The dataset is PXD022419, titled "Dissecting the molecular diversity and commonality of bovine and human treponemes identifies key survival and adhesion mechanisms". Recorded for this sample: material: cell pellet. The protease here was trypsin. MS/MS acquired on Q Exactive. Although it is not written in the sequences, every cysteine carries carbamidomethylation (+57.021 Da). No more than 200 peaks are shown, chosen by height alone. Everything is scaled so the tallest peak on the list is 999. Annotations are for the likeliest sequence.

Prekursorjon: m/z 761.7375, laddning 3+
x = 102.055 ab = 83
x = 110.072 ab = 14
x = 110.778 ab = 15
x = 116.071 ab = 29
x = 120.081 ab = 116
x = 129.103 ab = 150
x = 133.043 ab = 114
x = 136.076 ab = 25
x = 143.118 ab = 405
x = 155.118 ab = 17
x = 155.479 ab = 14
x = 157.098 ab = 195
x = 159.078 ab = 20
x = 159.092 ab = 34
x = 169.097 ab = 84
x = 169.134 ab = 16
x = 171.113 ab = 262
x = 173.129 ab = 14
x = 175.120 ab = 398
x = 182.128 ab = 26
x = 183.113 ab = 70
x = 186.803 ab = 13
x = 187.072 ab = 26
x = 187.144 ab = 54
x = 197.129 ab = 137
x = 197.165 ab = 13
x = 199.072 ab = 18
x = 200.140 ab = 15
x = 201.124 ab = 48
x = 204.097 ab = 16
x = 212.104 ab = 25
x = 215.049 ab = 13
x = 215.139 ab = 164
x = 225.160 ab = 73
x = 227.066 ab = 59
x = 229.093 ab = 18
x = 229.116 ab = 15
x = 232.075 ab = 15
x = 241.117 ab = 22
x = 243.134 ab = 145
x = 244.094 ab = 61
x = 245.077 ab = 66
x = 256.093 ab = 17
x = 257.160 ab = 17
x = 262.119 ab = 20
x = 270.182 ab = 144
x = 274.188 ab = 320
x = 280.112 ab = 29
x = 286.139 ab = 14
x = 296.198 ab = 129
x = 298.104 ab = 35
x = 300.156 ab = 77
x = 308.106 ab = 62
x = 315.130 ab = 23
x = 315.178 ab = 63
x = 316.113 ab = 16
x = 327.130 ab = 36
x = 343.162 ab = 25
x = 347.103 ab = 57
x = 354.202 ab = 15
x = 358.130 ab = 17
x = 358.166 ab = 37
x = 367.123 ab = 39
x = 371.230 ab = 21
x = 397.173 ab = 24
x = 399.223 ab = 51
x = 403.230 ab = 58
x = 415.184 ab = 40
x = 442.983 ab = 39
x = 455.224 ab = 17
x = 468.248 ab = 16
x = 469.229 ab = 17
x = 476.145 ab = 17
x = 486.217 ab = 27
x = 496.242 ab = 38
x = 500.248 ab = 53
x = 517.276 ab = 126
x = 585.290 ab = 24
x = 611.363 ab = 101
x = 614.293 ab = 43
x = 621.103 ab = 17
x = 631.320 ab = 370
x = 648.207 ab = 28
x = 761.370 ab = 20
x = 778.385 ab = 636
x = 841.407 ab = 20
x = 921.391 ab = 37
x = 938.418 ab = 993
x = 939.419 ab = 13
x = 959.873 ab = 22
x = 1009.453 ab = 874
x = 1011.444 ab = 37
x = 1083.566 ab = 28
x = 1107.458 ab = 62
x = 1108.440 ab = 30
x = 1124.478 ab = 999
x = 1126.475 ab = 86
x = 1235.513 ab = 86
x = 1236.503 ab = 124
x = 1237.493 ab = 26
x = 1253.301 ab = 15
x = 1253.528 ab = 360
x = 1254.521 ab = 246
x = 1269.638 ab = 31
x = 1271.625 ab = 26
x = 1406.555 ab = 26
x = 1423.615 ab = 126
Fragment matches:
175.120,y(1)
215.139,b(2)
197.129,b(2)-H2O
296.198,b(3)-H2O
120.081,imm F
611.363,y(5)
187.144,a(2)
159.092,imm W
1269.638,y(10)
1083.566,y(9)
110.072,imm H
Best candidate: LTVVPNDKFWNKDDVHLSR (high)
Monoisotopic mass: 2282.1808 Da
Precursor mass error: +4.3 ppm
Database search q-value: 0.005
Measured neutral mass: 2282.191 Da
Order not shown by the fragments: L1-T2, V3-F9, N11-D14, V15-S18
Probably co-isolated: VGLEDACFNNEVR, 2+, precursor 761.85. Ions: b(2) 157.098, b(3) 270.182, y(2) 274.188, b(4) 399.223, y(3) 403.230, y(4) 517.276, b(6) 585.290, y(5) 631.320, y(6) 778.385, y(7) 938.418, y(8) 1009.453, y(9) 1124.478, y(10) 1253.528